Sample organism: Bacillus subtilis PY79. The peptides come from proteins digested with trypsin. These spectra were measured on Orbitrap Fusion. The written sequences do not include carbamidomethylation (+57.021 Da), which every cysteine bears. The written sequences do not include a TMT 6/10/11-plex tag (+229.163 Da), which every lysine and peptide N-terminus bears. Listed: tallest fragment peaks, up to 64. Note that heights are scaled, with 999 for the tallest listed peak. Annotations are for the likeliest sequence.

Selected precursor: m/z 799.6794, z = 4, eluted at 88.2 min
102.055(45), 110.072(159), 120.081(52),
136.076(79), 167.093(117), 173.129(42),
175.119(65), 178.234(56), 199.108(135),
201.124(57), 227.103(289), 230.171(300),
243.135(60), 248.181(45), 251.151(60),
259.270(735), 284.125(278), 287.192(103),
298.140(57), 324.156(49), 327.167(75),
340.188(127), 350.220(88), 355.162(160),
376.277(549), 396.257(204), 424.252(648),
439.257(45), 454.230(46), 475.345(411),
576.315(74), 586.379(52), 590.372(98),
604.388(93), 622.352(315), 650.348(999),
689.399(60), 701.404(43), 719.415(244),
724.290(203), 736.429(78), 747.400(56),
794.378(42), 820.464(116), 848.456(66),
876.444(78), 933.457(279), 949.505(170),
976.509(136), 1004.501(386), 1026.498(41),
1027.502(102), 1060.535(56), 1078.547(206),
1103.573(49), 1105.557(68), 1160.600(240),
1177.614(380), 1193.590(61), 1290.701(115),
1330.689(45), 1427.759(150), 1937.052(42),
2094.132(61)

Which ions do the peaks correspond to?
102.055 -> immonium E, 110.072 -> immonium H, 199.108 -> PE-CO internal, 227.103 -> PE internal, 230.171 -> tag ion, 243.135 -> EI internal, 251.151 -> HL internal, 284.125 -> PEG internal, 287.192 -> b1, 298.140 -> APE internal, 324.156 -> PEP internal, 340.188 -> PEI internal, 350.220 -> IVH internal, 355.162 -> PEGA internal, 376.277 -> y1, 396.257 -> a2, 424.252 -> b2, 439.257 -> PEIV internal, 454.230 -> PEGAV internal, 475.345 -> y2, 576.315 -> PEIVH internal, 590.372 -> y3, 622.352 -> a4, 650.348 -> b4, 689.399 -> PEIVHL internal, 701.404 -> y4-H2O, 719.415 -> y4, 747.400 -> b5, 820.464 -> y12(2+), 848.456 -> y5, 876.444 -> b6, 933.457 -> b7, 949.505 -> y6, 976.509 -> a8, 1004.501 -> b8, 1060.535 -> y7-H2O, 1078.547 -> y7, 1103.573 -> b9, 1160.600 -> b10, 1177.614 -> y8, 1290.701 -> y9, 1330.689 -> b12, 1427.759 -> b13, 1937.052 -> y15

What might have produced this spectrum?
GHPEPEGAVGVAPEIVHLVETEEDVK, 99%

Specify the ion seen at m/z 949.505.
m/z 949.505 = y6; the last 6 residues (TEEDVK), charge 1+.

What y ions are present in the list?
y1, y2, y3, y4, y5, y6, y7, y8, y9, y12 and y15.